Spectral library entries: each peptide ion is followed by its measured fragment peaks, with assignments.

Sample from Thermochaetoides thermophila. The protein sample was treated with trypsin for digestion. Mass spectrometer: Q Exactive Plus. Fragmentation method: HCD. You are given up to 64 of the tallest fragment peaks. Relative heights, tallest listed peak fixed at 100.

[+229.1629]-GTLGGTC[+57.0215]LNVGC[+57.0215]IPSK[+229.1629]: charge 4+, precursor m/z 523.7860
Mz 116.016 Int 2
Mz 133.043 Int 15 (imm(C(cam)))
Mz 157.097 Int 2 (internal-VG)
Mz 173.470 Int 1
Mz 186.123 Int 4 (internal-NV-CO)
Mz 214.118 Int 4 (internal-NV)
Mz 218.059 Int 3 (internal-GC[+57.0215])
Mz 228.134 Int 4 (internal-LN)
Mz 230.170 Int 4 (whole tag)
Mz 246.126 Int 3 (internal-C[+57.0215]L-CO)
Mz 271.139 Int 2 (internal-NVG)
Mz 274.121 Int 2 (internal-C[+57.0215]L)
Mz 279.675 Int 2
Mz 280.683 Int 24 (y3^2+)
Mz 317.127 Int 2 (internal-VGC[+57.0215])
Mz 335.707 Int 3
Mz 340.161 Int 2
Mz 349.704 Int 4
Mz 358.218 Int 5
Mz 358.713 Int 2
Mz 376.275 Int 13 (y1)
Mz 384.215 Int 8
Mz 388.164 Int 4 (internal-C[+57.0215]LN)
Mz 388.238 Int 5 (b2)
Mz 415.722 Int 3
Mz 429.720 Int 7
Mz 431.169 Int 2 (internal-NVGC[+57.0215])
Mz 438.724 Int 2
Mz 440.757 Int 2
Mz 449.762 Int 4
Mz 463.307 Int 27 (y2)
Mz 473.291 Int 4
Mz 473.328 Int 1 (a3)
Mz 486.262 Int 2
Mz 495.266 Int 2
Mz 501.322 Int 9 (b3)
Mz 520.772 Int 2
Mz 529.285 Int 1
Mz 542.349 Int 6 (y3-H2O)
Mz 543.283 Int 12
Mz 552.289 Int 2
Mz 558.344 Int 10 (b4)
Mz 559.354 Int 6
Mz 560.359 Int 100 (y3)
Mz 592.818 Int 5
Mz 601.823 Int 10
Mz 615.365 Int 15 (b5)
Mz 621.327 Int 1
Mz 621.823 Int 2
Mz 630.333 Int 1
Mz 672.384 Int 2
Mz 673.444 Int 4 (y4)
Mz 688.417 Int 3 (a6)
Mz 698.403 Int 7 (b6-H2O)
Mz 716.413 Int 13 (b6)
Mz 785.434 Int 7
Mz 848.449 Int 2 (a7)
Mz 858.433 Int 2 (b7-H2O)
Mz 876.444 Int 16 (b7)
Mz 890.496 Int 4 (y6)
Mz 989.528 Int 6 (b8)
Mz 1085.562 Int 1 (b9-H2O)
Mz 1103.570 Int 9 (b9)
Mz 1259.661 Int 2 (b11)
Estimated confidence: 99%

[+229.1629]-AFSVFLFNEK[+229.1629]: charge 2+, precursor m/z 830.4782
Mz 110.071 Int 6
Mz 120.081 Int 8 (imm(F))
Mz 136.075 Int 4
Mz 173.149 Int 6
Mz 173.471 Int 4
Mz 175.119 Int 3
Mz 175.156 Int 3
Mz 176.159 Int 4
Mz 186.153 Int 4
Mz 188.159 Int 5
Mz 230.170 Int 100 (whole tag)
Mz 248.180 Int 10
Mz 262.150 Int 5
Mz 273.212 Int 24 (a1)
Mz 301.206 Int 56 (b1)
Mz 313.243 Int 3
Mz 334.174 Int 3 (internal-FSV)
Mz 376.275 Int 50 (y1)
Mz 390.712 Int 6
Mz 420.280 Int 11 (a2)
Mz 448.275 Int 39 (b2)
Mz 487.308 Int 3 (y2-H2O)
Mz 504.768 Int 9
Mz 505.318 Int 22 (y2)
Mz 507.312 Int 8 (a3)
Mz 517.297 Int 7 (b3-H2O)
Mz 529.315 Int 3
Mz 535.307 Int 57 (b3)
Mz 588.370 Int 3
Mz 602.332 Int 5 (y3-NH3)
Mz 606.380 Int 21 (a4)
Mz 616.365 Int 12 (b4-H2O)
Mz 619.360 Int 43 (y3)
Mz 634.375 Int 58 (b4)
Mz 753.449 Int 9 (a5)
Mz 766.429 Int 56 (y4)
Mz 779.406 Int 3
Mz 780.436 Int 3
Mz 781.444 Int 66 (b5)
Mz 807.473 Int 3
Mz 807.973 Int 4
Mz 821.475 Int 12 (p-H2O^2+)
Mz 821.969 Int 29 (p-NH3^2+)
Mz 866.534 Int 5 (a6)
Mz 866.992 Int 3
Mz 867.524 Int 3
Mz 869.457 Int 3
Mz 871.452 Int 3
Mz 879.513 Int 37 (y5)
Mz 894.528 Int 48 (b6)
Mz 996.584 Int 3
Mz 1009.560 Int 3 (y6-NH3)
Mz 1013.602 Int 3 (a7)
Mz 1026.581 Int 50 (y6)
Mz 1041.596 Int 19 (b7)
Mz 1125.648 Int 15 (y7)
Mz 1155.637 Int 8 (b8)
Mz 1212.682 Int 20 (y8)
Mz 1284.683 Int 9 (b9)
Mz 1302.691 Int 4
Mz 1359.750 Int 12 (y9)
Mz 1360.755 Int 14 (y9 M+1)
Mz 1430.788 Int 7
Mz 1502.823 Int 12
Estimated confidence: 99%

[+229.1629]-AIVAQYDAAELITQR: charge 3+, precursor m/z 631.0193
Mz 136.075 Int 52 (imm(Y))
Mz 143.081 Int 3 (internal-AA)
Mz 173.469 Int 7
Mz 175.119 Int 12 (y1)
Mz 187.071 Int 4 (internal-DA)
Mz 200.102 Int 12 (internal-AQ)
Mz 201.087 Int 7 (internal-AE)
Mz 215.138 Int 2 (internal-IT)
Mz 230.113 Int 4 (internal-TQ)
Mz 230.170 Int 3 (whole tag)
Mz 247.107 Int 3
Mz 248.180 Int 3
Mz 258.108 Int 3 (internal-DAA)
Mz 272.123 Int 4 (internal-AAE)
Mz 275.102 Int 4
Mz 279.097 Int 21 (internal-YD)
Mz 286.150 Int 4 (y2-NH3)
Mz 292.701 Int 16
Mz 301.208 Int 6 (b1)
Mz 303.177 Int 7 (y2)
Mz 314.170 Int 3 (internal-AEL)
Mz 350.134 Int 8 (internal-YDA)
Mz 356.730 Int 11
Mz 376.275 Int 4
Mz 386.296 Int 4 (a2)
Mz 387.151 Int 3 (internal-DAAE)
Mz 387.197 Int 7 (y3-NH3)
Mz 389.144 Int 3
Mz 390.127 Int 4
Mz 396.754 Int 3
Mz 404.224 Int 30 (y3)
Mz 407.154 Int 6 (internal-QYD)
Mz 414.290 Int 29 (b2)
Mz 415.754 Int 3
Mz 438.262 Int 7
Mz 461.165 Int 6
Mz 478.192 Int 6 (internal-AQYD)
Mz 485.363 Int 4 (a3)
Mz 495.775 Int 8
Mz 512.289 Int 3
Mz 512.357 Int 3
Mz 513.359 Int 82 (b3)
Mz 517.308 Int 39 (y4)
Mz 531.294 Int 8
Mz 569.800 Int 22
Mz 583.395 Int 3
Mz 584.396 Int 73 (b4)
Mz 601.422 Int 7
Mz 683.443 Int 2
Mz 684.459 Int 10 (a5)
Mz 711.450 Int 4
Mz 712.454 Int 100 (b5)
Mz 741.427 Int 5 (y6-H2O)
Mz 759.434 Int 48 (y6)
Mz 830.471 Int 42 (y7)
Mz 875.518 Int 6 (b6)
Mz 901.508 Int 38 (y8)
Mz 973.518 Int 5 (b7-NH3)
Mz 990.543 Int 19 (b7)
Mz 1016.535 Int 32 (y9)
Mz 1061.581 Int 7 (b8)
Mz 1132.610 Int 3 (b9)
Mz 1179.597 Int 16 (y10)
Mz 1261.664 Int 5 (b10)
Estimated confidence: 99%

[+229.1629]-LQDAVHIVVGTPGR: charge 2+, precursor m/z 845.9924
Mz 136.075 Int 18
Mz 173.468 Int 15
Mz 175.118 Int 9 (y1)
Mz 230.170 Int 54 (whole tag)
Mz 248.180 Int 9
Mz 312.166 Int 13 (y3-NH3)
Mz 315.258 Int 17 (a1)
Mz 329.192 Int 13 (y3)
Mz 343.253 Int 32 (b1)
Mz 376.275 Int 12
Mz 447.254 Int 20
Mz 471.310 Int 9 (b2)
Mz 473.327 Int 15
Mz 487.261 Int 10 (y5)
Mz 503.797 Int 13 (b7^2+)
Mz 553.332 Int 7 (b8^2+)
Mz 557.319 Int 9
Mz 562.340 Int 12
Mz 586.337 Int 54 (b3)
Mz 598.375 Int 12
Mz 606.856 Int 6
Mz 657.375 Int 21 (b4)
Mz 663.870 Int 5
Mz 664.368 Int 32
Mz 671.237 Int 6
Mz 677.367 Int 6
Mz 685.397 Int 14 (y7)
Mz 697.443 Int 11
Mz 748.402 Int 10
Mz 754.465 Int 22
Mz 756.444 Int 32 (b5)
Mz 781.411 Int 7
Mz 782.413 Int 100
Mz 798.481 Int 13 (y8)
Mz 802.918 Int 7
Mz 810.757 Int 6
Mz 811.092 Int 13
Mz 811.425 Int 9
Mz 823.980 Int 20
Mz 836.989 Int 21 (p-H2O^2+)
Mz 837.488 Int 28 (p-H2O^2+ M+1)
Mz 840.783 Int 7
Mz 841.365 Int 5
Mz 893.503 Int 26 (b6)
Mz 917.531 Int 12 (y9-H2O)
Mz 935.542 Int 25 (y9)
Mz 940.446 Int 7
Mz 1006.587 Int 17 (b7)
Mz 1011.481 Int 9
Mz 1034.608 Int 10 (y10)
Mz 1045.588 Int 14
Mz 1105.648 Int 46 (b8)
Mz 1204.722 Int 6 (b9)
Mz 1211.611 Int 9
Mz 1219.569 Int 7
Mz 1220.693 Int 10
Mz 1221.677 Int 6
Mz 1322.664 Int 14
Mz 1326.633 Int 5
Mz 1348.729 Int 17 (y13)
Mz 1532.843 Int 6
Mz 1533.850 Int 20
Mz 1535.860 Int 16
Mz 1536.864 Int 21
Estimated confidence: 99%